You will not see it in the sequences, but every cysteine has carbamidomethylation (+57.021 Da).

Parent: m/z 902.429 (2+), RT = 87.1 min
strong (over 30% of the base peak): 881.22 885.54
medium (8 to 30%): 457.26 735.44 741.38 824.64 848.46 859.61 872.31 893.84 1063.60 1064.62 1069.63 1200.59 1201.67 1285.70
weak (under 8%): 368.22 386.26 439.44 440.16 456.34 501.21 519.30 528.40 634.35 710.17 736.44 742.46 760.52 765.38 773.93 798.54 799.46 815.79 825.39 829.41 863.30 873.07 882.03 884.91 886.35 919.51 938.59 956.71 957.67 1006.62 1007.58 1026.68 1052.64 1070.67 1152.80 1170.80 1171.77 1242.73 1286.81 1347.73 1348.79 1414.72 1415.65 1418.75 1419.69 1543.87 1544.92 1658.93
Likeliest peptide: [+43.0058]-LTQAFHGSAITDEENK (highly likely)
Chemical formula: C76H118N22O29
Matched intensity: 61%
Bond coverage: 14 of 15
Taxon: Bacillus subtilis
Order not shown by the fragments: N15-K16
Peak assignments:
368.22: b3-H2O
386.26: b3
439.44: b4-H2O
457.26: b4
501.21: y4-H2O
519.30: y4
634.35: y5
735.44: y6
736.44: y6 isotope
741.38: b6
742.46: b6 isotope
773.93: y14(2+)
798.54: b7
799.46: b7 isotope
824.64: y15(2+)
848.46: y7
885.54: b8
886.35: b8 isotope
919.51: y8
938.59: b9-H2O
1006.62: y9
1007.58: y9 isotope
1052.64: b10-NH3
1063.60: y10
1064.62: y10 isotope
1069.63: b10
1070.67: b10 isotope
1152.80: b11-H2O
1170.80: b11
1171.77: b11 isotope
1200.59: y11
1201.67: y11 isotope
1285.70: b12
1286.81: b12 isotope
1347.73: y12
1348.79: y12 isotope
1414.72: b13
1415.65: b13 isotope
1418.75: y13
1419.69: y13 isotope
1543.87: b14
1544.92: b14 isotope

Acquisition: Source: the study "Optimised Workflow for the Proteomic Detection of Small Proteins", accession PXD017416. Taxonomy: Bacillus subtilis subsp. subtilis str. 168. Sample details: strain: 168 trp+; material: cells; extract: Lys-C digest; method: LTQ Orbitrap Elite, CID. Fragmentation mode: CID. Fragments were measured at unit resolution, so match them within 0.5 m/z.